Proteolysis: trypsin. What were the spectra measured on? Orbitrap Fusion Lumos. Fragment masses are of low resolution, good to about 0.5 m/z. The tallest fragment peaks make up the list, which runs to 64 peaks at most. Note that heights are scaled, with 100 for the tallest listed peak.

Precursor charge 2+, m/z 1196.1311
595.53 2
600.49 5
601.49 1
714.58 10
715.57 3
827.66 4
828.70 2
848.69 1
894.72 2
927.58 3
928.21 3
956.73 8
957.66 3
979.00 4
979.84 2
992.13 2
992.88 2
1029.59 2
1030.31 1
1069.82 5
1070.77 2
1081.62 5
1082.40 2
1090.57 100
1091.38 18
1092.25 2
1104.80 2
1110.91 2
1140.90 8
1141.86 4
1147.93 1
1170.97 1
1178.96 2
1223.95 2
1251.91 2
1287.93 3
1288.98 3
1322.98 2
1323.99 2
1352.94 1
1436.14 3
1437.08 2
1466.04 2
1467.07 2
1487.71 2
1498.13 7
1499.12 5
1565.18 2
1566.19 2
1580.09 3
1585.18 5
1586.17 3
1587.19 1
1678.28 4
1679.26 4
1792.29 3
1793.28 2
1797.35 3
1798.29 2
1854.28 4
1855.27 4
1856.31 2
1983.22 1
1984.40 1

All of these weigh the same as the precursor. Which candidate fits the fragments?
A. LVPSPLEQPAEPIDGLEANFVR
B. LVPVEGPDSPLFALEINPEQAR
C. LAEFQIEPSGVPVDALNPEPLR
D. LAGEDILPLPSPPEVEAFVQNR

B fits best.

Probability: 0.99
Interpreted peaks: 600.49 [y5]; 714.58 [y6]; 827.66 [y7]; 956.73 [y8]; 1069.82 [y9]; 1140.90 [y10]; 1287.93 [y11]; 1498.13 [y13]; 1585.18 [y14]; 1797.35 [y16]; 1854.28 [y17]; 595.53 [b6]; 1251.91 [b12]; 1322.98 [b13]; 1436.14 [b14]; 1678.28 [b16]; 1792.29 [b17]; 601.49 [y5 13C]; 715.57 [y6 13C]; 828.70 [y7 13C]; 957.66 [y8 13C]; 1070.77 [y9 13C]; 1141.86 [y10 13C]; 1288.98 [y11 13C]; 1323.99 [b13 13C]; 1437.08 [b14 13C]; 1499.12 [y13 13C]; 1586.17 [y14 13C]; 1679.26 [b16 13C]; 1793.28 [b17 13C]; 1798.29 [y16 13C]; 1855.27 [y17 13C]